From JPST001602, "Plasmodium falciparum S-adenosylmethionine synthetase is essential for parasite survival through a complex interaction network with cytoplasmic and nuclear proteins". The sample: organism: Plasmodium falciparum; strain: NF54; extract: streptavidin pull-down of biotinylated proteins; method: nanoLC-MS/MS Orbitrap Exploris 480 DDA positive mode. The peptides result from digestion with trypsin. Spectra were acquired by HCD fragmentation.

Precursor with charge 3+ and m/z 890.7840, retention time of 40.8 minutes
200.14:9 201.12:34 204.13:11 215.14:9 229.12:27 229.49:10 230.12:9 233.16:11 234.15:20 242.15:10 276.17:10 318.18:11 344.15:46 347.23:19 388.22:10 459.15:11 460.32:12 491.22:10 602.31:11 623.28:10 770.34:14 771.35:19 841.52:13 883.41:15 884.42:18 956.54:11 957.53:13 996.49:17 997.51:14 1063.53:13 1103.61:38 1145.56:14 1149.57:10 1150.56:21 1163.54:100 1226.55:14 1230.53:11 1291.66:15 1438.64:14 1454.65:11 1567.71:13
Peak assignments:
- 234.15: y2 +SK
- 347.23: y3 +I
- 460.32: y4 +I
- 841.52: y8
- 956.54: y9 +D
- 1103.61: y10 +F
- 623.28: b5
- 770.34: b6 +F
- 883.41: b7 +I
- 996.49: b8 +I
- 1226.55: b10 +DD
- 1454.65: b12 +NN
- 1567.71: b13 +I
- 344.15: internal IDD
- 459.15: internal DDNN
- 957.53: y9 isotope
Peptide matches:
1. KTDDYFIIDDNNIFDNGPIIISK (very strong, 99%)
Mods: none | Calculated mass: 2669.3225 Da | Cleavages seen: 12 of 22 | Observed mass: 2669.330 Da | Order taken from the database: K1-Y5, N16-I19, S22-K23